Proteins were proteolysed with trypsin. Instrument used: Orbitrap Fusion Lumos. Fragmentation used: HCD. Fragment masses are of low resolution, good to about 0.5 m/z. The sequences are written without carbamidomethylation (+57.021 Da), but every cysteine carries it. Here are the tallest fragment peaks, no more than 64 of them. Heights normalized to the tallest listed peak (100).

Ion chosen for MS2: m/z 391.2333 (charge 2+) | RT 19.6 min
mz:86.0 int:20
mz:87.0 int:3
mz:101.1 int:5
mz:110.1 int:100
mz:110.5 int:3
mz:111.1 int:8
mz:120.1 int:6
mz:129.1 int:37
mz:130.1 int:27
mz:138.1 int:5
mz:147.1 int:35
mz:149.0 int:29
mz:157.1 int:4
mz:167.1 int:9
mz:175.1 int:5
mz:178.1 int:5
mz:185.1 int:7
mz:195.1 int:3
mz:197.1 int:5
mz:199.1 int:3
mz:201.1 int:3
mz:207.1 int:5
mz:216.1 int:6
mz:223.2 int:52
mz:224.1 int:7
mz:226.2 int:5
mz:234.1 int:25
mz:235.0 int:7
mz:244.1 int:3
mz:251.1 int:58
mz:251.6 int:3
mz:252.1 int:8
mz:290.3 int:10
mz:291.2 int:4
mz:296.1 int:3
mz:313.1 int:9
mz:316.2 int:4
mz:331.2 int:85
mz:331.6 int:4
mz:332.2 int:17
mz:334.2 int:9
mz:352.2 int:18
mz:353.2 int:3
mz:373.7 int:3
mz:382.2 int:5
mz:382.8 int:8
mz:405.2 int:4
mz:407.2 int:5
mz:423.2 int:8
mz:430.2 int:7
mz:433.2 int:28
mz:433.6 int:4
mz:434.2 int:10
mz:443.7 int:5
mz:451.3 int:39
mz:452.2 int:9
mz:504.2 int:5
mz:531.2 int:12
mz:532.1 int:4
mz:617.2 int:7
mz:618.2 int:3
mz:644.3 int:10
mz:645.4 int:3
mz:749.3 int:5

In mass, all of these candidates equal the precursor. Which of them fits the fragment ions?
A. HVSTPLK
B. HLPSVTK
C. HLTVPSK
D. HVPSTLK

Candidate C, HLTVPSK. The b and y ion matches total 2 for A, 5 for B, 11 for C and 4 for D.

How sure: high, 99%
Fragment ions:
ion	m/z
y1	147.1
y2	234.1
y3	331.2
y4	430.2
y5	531.2
y6	644.3
b2	251.1
b3	352.2
b4	451.3
y1-H2O	129.1
y3-H2O	313.1
b3-H2O	334.2
b4-H2O	433.2
b6-H2O	617.2
a2	223.2
a4	423.2
immonium L/I	86.0
b3 M+1	353.2
b4 M+1	452.2
y5 M+1	532.1
b6-H2O M+1	618.2
y6 M+1	645.4